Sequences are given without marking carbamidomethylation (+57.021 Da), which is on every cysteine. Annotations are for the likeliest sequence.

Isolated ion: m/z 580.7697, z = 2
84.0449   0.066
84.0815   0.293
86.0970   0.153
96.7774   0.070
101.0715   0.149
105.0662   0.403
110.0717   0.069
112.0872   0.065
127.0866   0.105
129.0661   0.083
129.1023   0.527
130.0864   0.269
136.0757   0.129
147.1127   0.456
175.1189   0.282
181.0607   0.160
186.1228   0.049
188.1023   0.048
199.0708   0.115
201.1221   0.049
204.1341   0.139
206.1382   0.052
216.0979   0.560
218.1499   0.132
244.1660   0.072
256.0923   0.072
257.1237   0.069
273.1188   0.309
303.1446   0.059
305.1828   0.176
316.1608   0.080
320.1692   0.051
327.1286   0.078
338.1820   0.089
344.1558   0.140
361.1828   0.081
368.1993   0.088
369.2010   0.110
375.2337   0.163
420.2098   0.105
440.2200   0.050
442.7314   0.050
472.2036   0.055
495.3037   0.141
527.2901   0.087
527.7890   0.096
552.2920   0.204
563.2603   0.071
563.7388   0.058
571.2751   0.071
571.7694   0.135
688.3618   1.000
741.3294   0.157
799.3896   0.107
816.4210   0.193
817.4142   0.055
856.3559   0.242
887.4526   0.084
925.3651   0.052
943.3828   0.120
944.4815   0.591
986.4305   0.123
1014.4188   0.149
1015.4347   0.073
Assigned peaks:
147.1127	y1 +K
218.1499	y2 +A
305.1828	y3 +S
420.2098	y4 +D
440.2200	b4
741.3294	b6 +WD
856.3559	b7 +D
943.3828	b8 +S
472.2036	b8^2+
1014.4188	b9 +A
129.1023	y1-H2O
130.0864	y1-NH3
201.1221	y2-NH3
925.3651	b8-H2O
986.4305	a9
571.7694	precursor-H2O^2+
84.0449	immonium E-H2O
84.0815	immonium K-NH3
112.0872	immonium R-NH3
Hits:
  GRPEWDDSAK 0.98
Mods: none | Formula: C49H73N15O18 | Monoisotopic mass: 1159.5258 Da | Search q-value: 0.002 | Measured neutral mass: 1159.525 Da | Cleavage: one end was not made by the enzyme

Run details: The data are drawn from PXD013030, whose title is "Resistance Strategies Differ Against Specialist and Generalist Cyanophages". The sample: organism: Synechococcus; treatment: cyanophage infection. Cleavage enzyme: trypsin. Setup: Q Exactive, HCD.